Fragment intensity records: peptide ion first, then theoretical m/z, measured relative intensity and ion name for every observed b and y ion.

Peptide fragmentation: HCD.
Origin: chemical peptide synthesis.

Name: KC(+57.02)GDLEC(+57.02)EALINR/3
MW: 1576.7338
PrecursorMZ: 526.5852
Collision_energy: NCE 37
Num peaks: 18
175.119 27 y1
258.169 2 y4^2
289.133 5 b2
289.162 30 y2
346.154 4 b3
352.158 4 b6^2
402.246 80 y3
461.181 28 b4
515.330 85 y4
574.265 41 b5
586.367 100 y5
702.318 2 b12^2
703.308 38 b6
715.410 46 y6
863.339 11 b7
875.440 25 y7
992.381 9 b8
1063.418 7 b9

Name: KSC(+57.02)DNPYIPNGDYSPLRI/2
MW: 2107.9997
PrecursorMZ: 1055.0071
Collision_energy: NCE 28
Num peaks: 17
216.134 1 b2
376.165 3 b3
491.192 16 b4
498.340 4 y4
585.372 4 y5
605.235 12 b5
748.435 19 y6
865.351 10 b7
920.484 3 y8
978.435 46 b8
989.460 3 b17^2
1034.526 3 y9
1131.579 100 y10
1244.663 6 y11
1361.579 3 b12
1407.727 3 y12
1504.779 9 y13

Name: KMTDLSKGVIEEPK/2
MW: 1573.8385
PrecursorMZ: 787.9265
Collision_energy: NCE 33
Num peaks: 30
147.113 13 y1
244.166 100 y2
260.143 7 b2
361.190 4 b3
373.208 4 y3
476.217 11 b4
502.251 9 y4
550.322 2 y10^2
589.301 8 b5
607.835 3 y11^2
615.335 9 y5
658.359 13 y12^2
666.347 2 b12^2
676.333 6 b6
714.403 3 y6
714.874 4 b13^2
723.879 10 y13^2
771.425 17 y7
804.428 9 b7
861.450 2 b8
899.520 9 y8
960.518 10 b9
986.552 15 y9
1073.602 5 b10
1099.636 9 y10
1202.645 7 b11
1214.663 6 y11
1315.710 10 y12
1331.688 12 b12
1446.751 3 y13

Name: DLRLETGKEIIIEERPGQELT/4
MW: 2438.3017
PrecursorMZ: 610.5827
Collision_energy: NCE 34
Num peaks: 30
120.066 100 y1
229.118 15 b2
233.150 14 y2
385.219 7 b3
457.259 7 b8^2
521.780 67 b9^2
578.322 77 b10^2
586.301 1 y10^2
599.335 14 b15^3
604.995 2 y16^3
627.346 17 b5
634.864 34 b11^2
642.843 2 y11^2
644.325 3 y6
650.693 4 b17^3
691.406 8 b12^2
693.380 21 b18^3
699.385 4 y12^2
728.394 13 b6
736.394 37 b19^3
737.737 2 y19^3
755.927 3 b13^2
785.415 17 b7
898.499 6 b15^2
913.510 11 b8
975.536 2 b17^2
1039.566 3 b18^2
1042.553 7 b9
1104.087 13 b19^2
1155.637 3 b10

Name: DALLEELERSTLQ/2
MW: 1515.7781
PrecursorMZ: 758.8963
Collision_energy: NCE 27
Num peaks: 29
147.076 91 y1
187.071 22 b2
260.160 52 y2
300.155 100 b3
361.208 5 y3
413.239 31 b4
448.240 9 y4
535.280 20 b9^2
542.282 17 b5
552.780 2 y9^2
578.796 3 b10^2
604.341 31 y5
609.322 9 y10^2
629.320 3 b11^2
665.864 4 y11^2
671.325 19 b6
685.862 2 b12^2
733.384 40 y6
784.409 8 b7
846.468 39 y7
913.451 5 b8
975.511 53 y8
1069.552 23 b9
1104.553 81 y9
1156.584 12 b10
1217.637 31 y10
1257.632 35 b11
1330.721 2 y11
1370.716 43 b12

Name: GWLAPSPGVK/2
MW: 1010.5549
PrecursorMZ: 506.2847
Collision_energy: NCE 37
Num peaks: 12
147.113 2 y1
244.108 100 b2
246.181 4 y2
292.674 9 y6^2
303.203 2 y3
357.192 19 b3
400.255 72 y4
428.229 2 b4
487.287 12 y5
584.340 56 y6
655.377 34 y7
768.461 22 y8

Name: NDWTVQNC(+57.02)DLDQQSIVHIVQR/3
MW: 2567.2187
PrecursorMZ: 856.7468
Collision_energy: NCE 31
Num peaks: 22
175.119 70 y1
230.077 66 b2
303.178 30 y2
402.246 80 y3
416.156 79 b3
515.330 56 y4
517.204 40 b4
652.389 100 y5
718.404 15 y12^2
751.457 78 y6
855.933 33 y14^2
864.541 14 y7
912.955 36 y15^2
951.573 55 y8
976.984 39 y16^2
1026.518 34 y17^2
1077.042 35 y18^2
1079.632 27 y9
1207.691 44 y10
1322.718 33 y11
1435.802 19 y12
1550.828 16 y13

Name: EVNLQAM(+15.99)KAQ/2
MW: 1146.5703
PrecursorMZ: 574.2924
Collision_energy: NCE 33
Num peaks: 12
147.076 44 y1
218.114 16 y2
229.118 39 b2
343.161 59 b3
346.208 40 y3
346.673 7 y6^2
456.245 10 b4
493.244 25 y4
564.281 100 y5
692.340 47 y6
805.424 26 y7
919.467 43 y8

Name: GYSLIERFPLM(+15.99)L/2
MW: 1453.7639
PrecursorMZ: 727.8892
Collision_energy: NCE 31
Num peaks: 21
132.102 3 y1
221.092 40 b2
279.137 65 y2
308.124 63 b3
392.221 7 y3
421.208 19 b4
489.274 37 y4
517.789 4 y8^2
534.292 7 b5
588.824 8 b10^2
636.343 21 y5
662.342 15 b11^2
792.444 29 y6
819.436 39 b7
921.486 100 y7
966.504 43 b8
1034.570 84 y8
1063.557 4 b9
1147.654 17 y9
1176.641 46 b10
1234.686 27 y10

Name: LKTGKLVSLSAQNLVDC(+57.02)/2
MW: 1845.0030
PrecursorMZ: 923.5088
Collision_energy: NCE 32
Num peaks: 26
179.048 66 y1
242.186 28 b2
294.075 100 y2
343.234 12 b3
393.144 23 y3
400.255 7 b4
506.228 7 y4
528.350 20 b5
549.848 4 b11^2
613.877 18 b12^2
620.271 6 y5
641.434 21 b6
670.898 84 b13^2
727.440 57 b14^2
740.503 61 b7
776.975 10 b15^2
827.535 23 b8
834.488 12 b16^2
940.619 47 b9
1027.651 16 b10
1098.688 21 b11
1226.747 23 b12
1340.790 19 b13
1453.874 20 b14
1552.942 10 b15
1604.831 6 y15

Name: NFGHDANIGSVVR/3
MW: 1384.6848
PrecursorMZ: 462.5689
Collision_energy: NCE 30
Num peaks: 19
175.119 13 y1
230.648 2 y4^2
262.119 2 b2
274.187 14 y2
373.256 14 y3
378.657 3 b7^2
456.199 2 b4
460.288 33 y4
517.309 100 y5
534.283 3 y10^2
562.794 4 y11^2
571.226 3 b5
630.393 8 y6
636.328 2 y12^2
642.263 9 b6
744.436 2 y7
756.306 29 b7
815.473 2 y8
930.500 4 y9

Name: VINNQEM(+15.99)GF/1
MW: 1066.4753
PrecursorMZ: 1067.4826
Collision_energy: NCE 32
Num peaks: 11
213.160 51 b2
223.108 21 y2
327.203 61 b3
370.143 100 y3
441.246 94 b4
499.186 29 y4
569.304 83 b5
627.244 18 y5
698.347 44 b6
741.287 19 y6
855.330 18 y7

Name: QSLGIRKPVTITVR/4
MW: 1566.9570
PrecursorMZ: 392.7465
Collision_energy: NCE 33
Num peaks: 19
175.119 35 y1
188.121 2 y3^2
274.187 19 y2
294.184 2 b8^3
375.235 100 y3
392.245 2 b7^2
413.935 6 y11^3
440.772 2 b8^2
451.629 4 y12^3
480.640 2 y13^3
488.319 36 y4
535.346 4 y9^2
589.367 44 y5
591.888 2 y10^2
620.398 27 y11^2
655.389 5 b6
676.940 2 y12^2
785.488 6 y7
880.536 1 b8

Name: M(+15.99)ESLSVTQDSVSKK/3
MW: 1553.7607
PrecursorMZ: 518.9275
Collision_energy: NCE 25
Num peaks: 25
147.113 10 y1
274.674 5 y5^2
275.208 2 y2
277.085 21 b2
332.187 5 y6^2
362.240 7 y3
364.117 6 b3
396.217 10 y7^2
446.740 47 y8^2
461.308 6 y4
477.201 4 b4
496.275 18 y9^2
539.791 58 y10^2
548.340 18 y5
564.233 10 b5
596.333 27 y11^2
639.849 100 y12^2
663.302 6 b6
663.367 34 y6
704.370 26 y13^2
764.349 1 b7
791.426 18 y7
892.473 16 y8
991.542 1 y9
1078.574 3 y10